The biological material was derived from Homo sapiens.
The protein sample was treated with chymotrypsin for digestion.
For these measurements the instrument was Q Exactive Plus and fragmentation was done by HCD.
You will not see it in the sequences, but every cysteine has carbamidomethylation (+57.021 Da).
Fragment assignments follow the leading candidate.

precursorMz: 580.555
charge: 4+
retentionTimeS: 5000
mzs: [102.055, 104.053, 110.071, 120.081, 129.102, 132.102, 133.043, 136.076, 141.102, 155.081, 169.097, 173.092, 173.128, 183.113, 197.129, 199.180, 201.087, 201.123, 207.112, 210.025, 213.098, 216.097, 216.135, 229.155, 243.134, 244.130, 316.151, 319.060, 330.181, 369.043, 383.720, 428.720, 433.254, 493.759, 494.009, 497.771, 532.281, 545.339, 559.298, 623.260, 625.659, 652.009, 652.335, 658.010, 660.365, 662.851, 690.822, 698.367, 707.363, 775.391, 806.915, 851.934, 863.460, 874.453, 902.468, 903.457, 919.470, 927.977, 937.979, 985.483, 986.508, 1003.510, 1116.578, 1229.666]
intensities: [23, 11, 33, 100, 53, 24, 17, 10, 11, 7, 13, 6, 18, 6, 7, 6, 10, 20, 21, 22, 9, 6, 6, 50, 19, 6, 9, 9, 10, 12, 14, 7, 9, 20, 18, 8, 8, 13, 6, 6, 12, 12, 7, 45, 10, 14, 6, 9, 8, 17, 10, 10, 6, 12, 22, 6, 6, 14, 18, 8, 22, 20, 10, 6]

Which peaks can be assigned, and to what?
imm(F) (120.081) | y17^3 (658.010) | y1 (132.102) | imm(E) (102.055) | y15^2 (902.468) | y17^2 (986.508) | b2 (201.123) | y17^4 (493.759) | y8 (1003.510) | int(IE) (243.134) | a2 (173.128) | y16^2 (937.979) | y17^4 iso1 (494.009) | imm(C(cam)) (133.043) | y6 (775.391) | int(PA) (169.097) | y4 (545.339) | y16^3 (625.659) | y7 (874.453) | int(PA-CO) (141.102) | y14^2 (851.934) | y9 (1116.578) | y5 (660.365) | b3-H2O (330.181) | y8-H2O (985.483) | int(AT-H2O) (155.081) | int(AT) (173.092) | y10 (1229.666) | b2-H2O (183.113)

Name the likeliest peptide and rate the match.
ISFPATGCQKLIEVDDERKL [0.99]